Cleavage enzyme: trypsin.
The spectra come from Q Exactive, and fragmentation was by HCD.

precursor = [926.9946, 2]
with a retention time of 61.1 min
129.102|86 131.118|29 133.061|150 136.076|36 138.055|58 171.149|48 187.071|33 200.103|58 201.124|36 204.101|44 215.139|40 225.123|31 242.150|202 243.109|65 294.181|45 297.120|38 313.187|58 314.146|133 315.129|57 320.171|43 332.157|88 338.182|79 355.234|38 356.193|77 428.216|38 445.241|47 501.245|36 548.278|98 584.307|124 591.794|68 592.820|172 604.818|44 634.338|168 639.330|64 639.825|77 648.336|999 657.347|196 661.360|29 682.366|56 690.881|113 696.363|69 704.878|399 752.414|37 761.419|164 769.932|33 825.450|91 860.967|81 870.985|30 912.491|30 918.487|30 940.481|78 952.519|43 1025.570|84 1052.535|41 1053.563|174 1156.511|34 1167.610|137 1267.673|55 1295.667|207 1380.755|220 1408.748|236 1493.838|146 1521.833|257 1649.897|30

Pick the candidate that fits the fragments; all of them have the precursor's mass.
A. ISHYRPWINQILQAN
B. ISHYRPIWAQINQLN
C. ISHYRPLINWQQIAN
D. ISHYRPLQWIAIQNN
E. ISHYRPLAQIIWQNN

A, sequence ISHYRPWINQILQAN.

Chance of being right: 99%
Assigned peaks: 133.061: y1 | 204.101: y2 | 332.157: y3 | 445.241: y4 | 201.124: b2 | 338.182: b3 | 501.245: b4 | 657.347: b5 | 940.481: b7 | 1053.563: b8 | 1167.610: b9 | 584.307: b9++ | 1295.667: b10 | 648.336: b10++ | 1408.748: b11 | 704.878: b11++ | 1521.833: b12 | 761.419: b12++ | 1649.897: b13 | 825.450: b13++ | 860.967: b14++ | 187.071: y2-NH3 | 314.146: y3-H2O | 315.129: y3-NH3 | 428.216: y4-NH3 | 320.171: b3-H2O | 639.825: b10-NH3++ | 696.363: b11-NH3++ | 752.414: b12-H2O++ | 1025.570: a8 | 1267.673: a10 | 1380.755: a11 | 1493.838: a12 | 918.487: precursor-NH3++ | 200.103: internal-QA | 242.150: internal-QI | 243.109: internal-NQ | 313.187: internal-LQA | 355.234: internal-QIL | 356.193: internal-INQ | 639.330: internal-PWINQ | 136.076: Y immonium